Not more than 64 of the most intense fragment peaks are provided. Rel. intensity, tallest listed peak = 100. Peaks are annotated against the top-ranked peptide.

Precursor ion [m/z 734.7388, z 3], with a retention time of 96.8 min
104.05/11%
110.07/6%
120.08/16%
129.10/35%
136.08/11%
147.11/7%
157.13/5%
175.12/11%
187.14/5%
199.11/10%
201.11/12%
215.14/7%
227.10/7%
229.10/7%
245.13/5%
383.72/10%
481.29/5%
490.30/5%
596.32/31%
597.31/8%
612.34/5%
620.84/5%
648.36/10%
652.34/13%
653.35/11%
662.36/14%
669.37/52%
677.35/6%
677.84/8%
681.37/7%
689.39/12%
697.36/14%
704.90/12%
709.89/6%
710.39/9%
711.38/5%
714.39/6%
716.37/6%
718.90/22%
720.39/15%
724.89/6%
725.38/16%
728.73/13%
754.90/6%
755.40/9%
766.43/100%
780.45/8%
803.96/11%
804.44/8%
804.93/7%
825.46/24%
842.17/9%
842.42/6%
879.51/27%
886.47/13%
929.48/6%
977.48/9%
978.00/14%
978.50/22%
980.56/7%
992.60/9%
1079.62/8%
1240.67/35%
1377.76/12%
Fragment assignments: 175.12: y1 | 669.37: y5 | 766.43: y6 | 383.72: y6^2+ | 879.51: y7 | 992.60: y8 | 1079.62: y9 | 1377.76: y12 | 689.39: y12^2+ | 803.96: y14^2+ | 481.29: b5 | 596.32: b6 | 697.36: b7 | 825.46: b8 | 662.36: b13^2+ | 718.90: b14^2+ | 597.31: b12-NH3^2+ | 653.35: b13-H2O^2+ | 709.89: b14-H2O^2+ | 710.39: b14-NH3^2+ | 728.73: p-H2O^3+ | 245.13: int PF | 612.34: int PSNSLI | 120.08: imm F
Top candidate: ARGPVDTKPSNSLIPFLSFR (very high, 99%)
Modifications: none | Precursor error: -0.5 ppm

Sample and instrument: Sample source (organism): Homo sapiens. The protein sample was treated with trypsin for digestion. The fragmentation method was HCD.